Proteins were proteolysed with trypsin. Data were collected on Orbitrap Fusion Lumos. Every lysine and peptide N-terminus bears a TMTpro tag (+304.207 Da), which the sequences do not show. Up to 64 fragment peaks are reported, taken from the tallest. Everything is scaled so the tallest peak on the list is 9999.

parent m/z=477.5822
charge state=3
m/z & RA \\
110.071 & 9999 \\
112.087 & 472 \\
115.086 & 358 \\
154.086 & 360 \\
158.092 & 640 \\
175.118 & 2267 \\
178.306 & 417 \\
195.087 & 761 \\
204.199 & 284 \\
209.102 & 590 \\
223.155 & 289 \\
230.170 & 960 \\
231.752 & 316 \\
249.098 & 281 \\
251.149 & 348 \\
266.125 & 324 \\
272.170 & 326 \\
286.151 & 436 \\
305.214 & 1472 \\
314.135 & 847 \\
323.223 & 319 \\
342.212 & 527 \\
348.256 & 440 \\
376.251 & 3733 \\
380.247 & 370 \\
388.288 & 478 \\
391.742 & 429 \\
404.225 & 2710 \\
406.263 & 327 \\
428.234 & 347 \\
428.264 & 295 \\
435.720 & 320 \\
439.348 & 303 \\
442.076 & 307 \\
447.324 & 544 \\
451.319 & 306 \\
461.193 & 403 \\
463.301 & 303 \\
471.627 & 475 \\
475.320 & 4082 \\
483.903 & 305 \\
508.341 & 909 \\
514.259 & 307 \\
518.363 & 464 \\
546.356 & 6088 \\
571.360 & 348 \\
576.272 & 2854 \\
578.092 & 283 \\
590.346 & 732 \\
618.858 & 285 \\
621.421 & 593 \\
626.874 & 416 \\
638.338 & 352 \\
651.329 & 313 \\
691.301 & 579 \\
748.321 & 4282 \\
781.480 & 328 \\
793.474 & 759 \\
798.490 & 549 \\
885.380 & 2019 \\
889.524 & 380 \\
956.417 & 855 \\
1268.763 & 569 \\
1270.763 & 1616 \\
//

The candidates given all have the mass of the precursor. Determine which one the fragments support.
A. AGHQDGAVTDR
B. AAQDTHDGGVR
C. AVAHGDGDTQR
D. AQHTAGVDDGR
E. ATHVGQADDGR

Choice C (AVAHGDGDTQR). Matched b and y fragment ions: 3 for A, 2 for B, 13 for C, 2 for D and 2 for E.

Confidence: very high
Peak annotations: 110.071 = immonium H, 112.087 = immonium R-NH3, 158.092 = y1-NH3, 175.118 = y1, 195.087 = int HG, 209.102 = int AH, 266.125 = int AHG, 286.151 = y2-NH3, 305.214 = intact tag, 342.212 = b4++, 348.256 = a1, 376.251 = b1, 404.225 = y3, 428.234 = b6++, 447.324 = a2, 475.320 = b2, 514.259 = b8++, 518.363 = a3, 546.356 = b3, 576.272 = y5, 691.301 = y6, 748.321 = y7, 885.380 = y8, 956.417 = y9